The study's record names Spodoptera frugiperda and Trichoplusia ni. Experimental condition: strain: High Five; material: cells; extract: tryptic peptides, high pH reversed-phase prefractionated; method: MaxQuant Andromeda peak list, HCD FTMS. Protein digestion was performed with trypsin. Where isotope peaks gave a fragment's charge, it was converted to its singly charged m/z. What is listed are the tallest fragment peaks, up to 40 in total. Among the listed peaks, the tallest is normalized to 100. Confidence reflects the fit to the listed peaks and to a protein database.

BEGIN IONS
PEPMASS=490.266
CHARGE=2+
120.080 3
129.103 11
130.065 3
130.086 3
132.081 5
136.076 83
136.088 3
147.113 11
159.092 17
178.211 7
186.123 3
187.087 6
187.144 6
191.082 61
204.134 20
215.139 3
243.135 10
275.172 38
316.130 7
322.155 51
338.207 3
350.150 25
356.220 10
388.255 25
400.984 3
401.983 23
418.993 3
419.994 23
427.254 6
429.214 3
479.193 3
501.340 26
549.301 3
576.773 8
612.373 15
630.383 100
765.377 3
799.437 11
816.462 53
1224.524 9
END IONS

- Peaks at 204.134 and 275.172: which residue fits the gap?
  Delta = 71.038; match: alanine (A) (residue mass 71.037).

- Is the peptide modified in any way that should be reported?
  None to report.

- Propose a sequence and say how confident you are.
  YWEILAGK
Confidence: confident
Runners-up: none found

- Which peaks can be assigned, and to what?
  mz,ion
129.103,y_1-H2O
130.086,y_1-NH3
136.076,immonium Y
147.113,y_1
159.092,immonium W
186.123,y_2-H2O
204.134,y_2
215.139,internal-EI-CO
243.135,internal-EI
275.172,y_3
316.130,internal-WE
322.155,a_2
338.207,internal-EIL-H2O
350.150,b_2
356.220,internal-EIL
388.255,y_4
427.254,internal-EILA
429.214,internal-WEI
479.193,b_3
501.340,y_5
612.373,y_6-H2O
630.383,y_6
799.437,y_7-NH3
816.462,y_7

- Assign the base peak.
  You are looking at y_6 at m/z 630.383, which corresponds to the last 6 residues (EILAGK), charge 1+.

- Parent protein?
  Geminin (LOC113498846, A0A7E5W2R0, Trichoplusia ni), residues 84 to 91.